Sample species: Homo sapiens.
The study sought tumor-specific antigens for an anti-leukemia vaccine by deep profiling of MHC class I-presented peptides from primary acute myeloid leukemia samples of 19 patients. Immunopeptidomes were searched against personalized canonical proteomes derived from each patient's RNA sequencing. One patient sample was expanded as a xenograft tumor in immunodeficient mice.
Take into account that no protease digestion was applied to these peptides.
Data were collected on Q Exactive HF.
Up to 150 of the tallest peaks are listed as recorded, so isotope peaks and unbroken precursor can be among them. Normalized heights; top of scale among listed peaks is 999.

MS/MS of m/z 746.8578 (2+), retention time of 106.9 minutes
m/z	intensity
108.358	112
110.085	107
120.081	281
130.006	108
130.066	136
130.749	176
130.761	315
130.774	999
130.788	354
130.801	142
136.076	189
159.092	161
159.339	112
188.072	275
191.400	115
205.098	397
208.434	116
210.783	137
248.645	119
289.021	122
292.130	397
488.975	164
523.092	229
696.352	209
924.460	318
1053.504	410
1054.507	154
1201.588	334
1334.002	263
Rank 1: [-17.0265]-QTVQEDLRTFSW
Confidence in the match: 90%
Other candidates: n/a
Mods: cyclisation to pyroglutamate on the N-terminus; Calculated monoisotopic mass: 1491.6994 Da; Share of listed intensity explained: 38%; Backbone bonds with an ion: 5 of 11; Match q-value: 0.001
Ions assigned:
205.10,y1
292.13,y2
696.35,y5
924.46,y7
1053.50,y8
1201.59,b10
120.08,imm(F)
159.09,imm(W)
1054.51,y8 13C